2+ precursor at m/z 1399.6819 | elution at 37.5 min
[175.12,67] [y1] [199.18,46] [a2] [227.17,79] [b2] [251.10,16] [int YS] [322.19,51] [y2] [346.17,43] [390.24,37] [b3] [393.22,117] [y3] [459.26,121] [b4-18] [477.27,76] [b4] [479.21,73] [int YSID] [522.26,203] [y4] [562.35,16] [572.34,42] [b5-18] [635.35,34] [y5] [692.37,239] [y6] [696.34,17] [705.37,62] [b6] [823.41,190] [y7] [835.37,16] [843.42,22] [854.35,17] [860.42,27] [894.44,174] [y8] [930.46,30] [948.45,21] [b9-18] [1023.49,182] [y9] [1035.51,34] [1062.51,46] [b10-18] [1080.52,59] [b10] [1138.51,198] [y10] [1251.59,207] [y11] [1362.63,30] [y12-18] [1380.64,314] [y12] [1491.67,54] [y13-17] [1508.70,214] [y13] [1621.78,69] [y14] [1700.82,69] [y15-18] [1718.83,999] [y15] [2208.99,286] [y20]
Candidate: LIYSIDSSSNPLQELDEAMGIEAFR
Confidence: firm, 99%
Mass error: +0.4 ppm
Share of listed intensity explained: 95%
Cleavages seen: 20 of 24
Neutral mass: 2797.349 Da

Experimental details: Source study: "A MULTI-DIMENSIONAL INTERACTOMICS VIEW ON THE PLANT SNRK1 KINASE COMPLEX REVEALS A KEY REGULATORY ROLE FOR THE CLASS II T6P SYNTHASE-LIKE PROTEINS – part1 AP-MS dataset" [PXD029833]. Species: Arabidopsis thaliana. Proteins were cut into peptides with trypsin.